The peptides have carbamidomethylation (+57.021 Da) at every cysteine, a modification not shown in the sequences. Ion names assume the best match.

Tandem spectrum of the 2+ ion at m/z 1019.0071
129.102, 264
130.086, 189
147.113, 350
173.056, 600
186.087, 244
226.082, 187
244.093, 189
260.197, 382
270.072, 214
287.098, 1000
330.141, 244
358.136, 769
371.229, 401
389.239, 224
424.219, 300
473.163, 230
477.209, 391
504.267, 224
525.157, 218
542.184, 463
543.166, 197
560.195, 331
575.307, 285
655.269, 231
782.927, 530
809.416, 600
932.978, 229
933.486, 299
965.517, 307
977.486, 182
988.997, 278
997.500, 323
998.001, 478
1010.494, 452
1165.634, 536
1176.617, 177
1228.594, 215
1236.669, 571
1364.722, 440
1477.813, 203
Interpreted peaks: 287.10 -> b2 | 358.14 -> b3 | 809.42 -> y7 | 173.06 -> b1 | 1236.67 -> y11 | 1165.63 -> y10 | 782.93 -> y14^2 | 542.18 -> b5-H2O | 1010.49 -> prec-NH3^2 | 1364.72 -> y12 | 371.23 -> y3-H2O | 260.20 -> y2 | 147.11 -> y1 | 560.20 -> b5 | 965.52 -> y8 | 933.49 -> y17^2+i | 575.31 -> y5 | 129.10 -> y1-H2O | 330.14 -> a3 | 186.09 -> int. NA | 655.27 -> b6-H2O | 473.16 -> b4 | 932.98 -> y17^2 | 504.27 -> y4 | 389.24 -> y3 | 1228.59 -> b11 | 270.07 -> b2-NH3 | 1477.81 -> y13 | 543.17 -> b5-NH3 | 130.09 -> y1-NH3
Proposed sequence: [Carbamyl]-ENADSLQASLRPHADELK
ID confidence: 0.99
Not ruled out: none
Modifications: carbamylation on the N-terminus
Chemical formula: C84H137N27O32
Error: +3.6 ppm
Explained intensity: 80%
Backbone bonds with an ion: 15 of 17
Source protein: Apolipoprotein A-IV (APOA4, P06727)
Order taken from the database: S9-L10, P12-H13

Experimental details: Sample organism: Homo sapiens. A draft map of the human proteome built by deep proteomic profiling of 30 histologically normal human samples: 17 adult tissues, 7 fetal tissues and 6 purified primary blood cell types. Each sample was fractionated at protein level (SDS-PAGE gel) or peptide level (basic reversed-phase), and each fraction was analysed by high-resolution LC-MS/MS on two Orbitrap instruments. The peptides come from proteins digested with trypsin. The peptide ions were fragmented by HCD.